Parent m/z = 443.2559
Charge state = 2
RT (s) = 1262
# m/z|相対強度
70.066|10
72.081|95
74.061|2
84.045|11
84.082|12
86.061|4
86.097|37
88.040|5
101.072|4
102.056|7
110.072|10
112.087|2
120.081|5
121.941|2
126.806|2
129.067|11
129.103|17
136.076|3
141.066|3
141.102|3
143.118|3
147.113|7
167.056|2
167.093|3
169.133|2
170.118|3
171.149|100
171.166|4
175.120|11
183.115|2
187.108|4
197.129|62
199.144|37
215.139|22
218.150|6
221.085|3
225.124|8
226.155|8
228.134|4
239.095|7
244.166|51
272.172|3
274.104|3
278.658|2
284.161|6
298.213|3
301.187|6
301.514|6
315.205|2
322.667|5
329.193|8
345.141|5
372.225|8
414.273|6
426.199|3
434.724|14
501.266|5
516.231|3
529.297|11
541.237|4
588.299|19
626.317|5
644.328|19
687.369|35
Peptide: VVVSEGAPK
Conf.: very strong, 99%
PTMs: none; Formula: C39H68N10O13; Mass error: +0.6 ppm; Share of listed intensity explained: 58%; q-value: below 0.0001; Protein match: non-specific serine/threonine protein kinase (pknB, A0ABY6I8Q2); Location: 437-445; Organism: Streptomyces peucetius; Measured neutral mass: 884.497 Da
Matched peaks: imm(P) (70.066) | imm(V) (72.081) | imm(E-H2O) (84.045) | imm(K-NH3) (84.082) | internal GA-CO (101.072) | imm(E) (102.056) | internal GA (129.067) | y1-H2O (129.103) | y1 (147.113) | a2 (171.149) | internal VS (187.108) | b2 (199.144) | y2-H2O (226.155) | y2 (244.166) | internal SEG (274.104) | b3 (298.213) | y3 (315.205) | internal SEGA (345.141) | y4 (372.225) | y5 (501.266) | y6 (588.299) | y7 (687.369)

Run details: This one is from Streptomyces peucetius subsp. caesius. Digestion was done with trypsin. Recorded with HCD fragmentation (instrument: Q Exactive HF).